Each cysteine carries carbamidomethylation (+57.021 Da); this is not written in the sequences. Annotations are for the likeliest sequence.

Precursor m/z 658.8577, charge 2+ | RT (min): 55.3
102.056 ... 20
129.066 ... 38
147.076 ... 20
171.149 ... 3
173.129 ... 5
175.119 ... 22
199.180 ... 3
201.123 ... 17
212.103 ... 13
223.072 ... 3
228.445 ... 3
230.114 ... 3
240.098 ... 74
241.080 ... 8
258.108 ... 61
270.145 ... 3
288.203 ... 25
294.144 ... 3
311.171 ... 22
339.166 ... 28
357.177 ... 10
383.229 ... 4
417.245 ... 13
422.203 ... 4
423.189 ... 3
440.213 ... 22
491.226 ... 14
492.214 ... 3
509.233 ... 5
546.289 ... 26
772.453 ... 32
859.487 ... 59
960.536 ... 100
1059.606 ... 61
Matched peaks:
175.119: y(1)
288.203: y(2)
417.245: y(3)
546.289: y(4)
772.453: y(6)
859.487: y(7)
960.536: y(8)
1059.606: y(9)
258.108: b(2)
357.177: b(3)
240.098: b(2)-H2O
241.080: b(2)-NH3
339.166: b(3)-H2O
440.213: b(4)-H2O
102.056: a(1)
230.114: a(2)
173.129: int VT-CO
201.123: int VT
Possible peptides:
1. EQVTSILEELR - 0.99
Modifications: none | Molecular formula: C56H97N15O21 | Precursor mass error: +1.9 ppm | Share of listed intensity explained: 80% | Protein: Lipopolysaccharide export system ATP-binding protein LptB (CCNA_03714, A0A0H3CCX7) | Position in protein: 122-132 | Observed mass: 1315.701 Da | Residues the ladder does not order: E1-Q2

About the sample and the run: Origin (species): Caulobacter vibrioides. Peptides were produced with trypsin as the protease. Precursors were fragmented using HCD; instrument: Q Exactive Plus.